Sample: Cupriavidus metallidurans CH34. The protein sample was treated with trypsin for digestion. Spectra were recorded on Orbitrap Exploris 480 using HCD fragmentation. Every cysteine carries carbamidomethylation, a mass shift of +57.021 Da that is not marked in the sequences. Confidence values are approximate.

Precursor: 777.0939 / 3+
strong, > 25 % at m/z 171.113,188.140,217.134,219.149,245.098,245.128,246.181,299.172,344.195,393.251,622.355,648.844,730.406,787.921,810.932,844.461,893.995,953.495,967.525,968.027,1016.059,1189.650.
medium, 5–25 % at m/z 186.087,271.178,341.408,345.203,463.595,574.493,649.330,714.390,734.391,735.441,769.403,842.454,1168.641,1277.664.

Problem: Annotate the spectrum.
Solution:
ion	m/z
int(PF)	245.128
y20^2	1016.059
y15^2	730.406
y17^2	844.461
int(PF-CO)	217.134
y19^2 isotope	968.027
y18^2	893.995
b2	171.113
int(PFV)	344.195
y2	246.181
b3	299.172
y19^2	967.525
y16^2	787.921
y13	1189.650
y6	622.355
y3	393.251
a3	271.178
int(GQ)	186.087
y7	735.441
b12-NH3	1277.664

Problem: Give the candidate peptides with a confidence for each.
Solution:
#1 LGQPFVIDNRPGATGAIGATFVK: confident